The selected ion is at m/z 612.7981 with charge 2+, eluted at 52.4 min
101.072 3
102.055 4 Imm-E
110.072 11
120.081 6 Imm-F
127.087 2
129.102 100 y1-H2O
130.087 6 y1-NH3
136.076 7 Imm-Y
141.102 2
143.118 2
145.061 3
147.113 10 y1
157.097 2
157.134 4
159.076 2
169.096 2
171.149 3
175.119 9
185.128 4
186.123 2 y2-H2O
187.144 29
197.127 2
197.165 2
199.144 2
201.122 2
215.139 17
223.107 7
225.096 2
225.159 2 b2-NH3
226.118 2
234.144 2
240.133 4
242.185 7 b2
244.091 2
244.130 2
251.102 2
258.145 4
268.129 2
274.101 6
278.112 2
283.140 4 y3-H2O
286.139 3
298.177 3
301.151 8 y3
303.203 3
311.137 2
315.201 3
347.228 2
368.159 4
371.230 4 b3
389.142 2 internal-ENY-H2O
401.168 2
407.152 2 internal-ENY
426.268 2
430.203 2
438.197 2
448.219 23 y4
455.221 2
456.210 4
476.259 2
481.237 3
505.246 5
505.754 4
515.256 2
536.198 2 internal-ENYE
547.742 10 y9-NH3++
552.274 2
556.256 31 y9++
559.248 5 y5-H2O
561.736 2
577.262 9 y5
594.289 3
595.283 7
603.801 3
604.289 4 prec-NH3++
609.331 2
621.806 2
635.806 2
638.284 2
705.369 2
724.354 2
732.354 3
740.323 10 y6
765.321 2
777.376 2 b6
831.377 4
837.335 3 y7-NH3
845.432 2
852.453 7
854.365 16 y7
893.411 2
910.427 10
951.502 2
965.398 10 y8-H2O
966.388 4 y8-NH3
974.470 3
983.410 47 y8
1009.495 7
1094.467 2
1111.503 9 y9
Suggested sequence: IKENYEFN(-nh3)GK (medium, 75%); or another sequence or form (very low, 25%)

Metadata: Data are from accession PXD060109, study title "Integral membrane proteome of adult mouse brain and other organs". Sample species: Mus musculus. The sample: genotype: wild type; material: kidney; extract: integral membrane fraction (carbonate-extracted); time: adult. The peptides come from proteins digested with trypsin.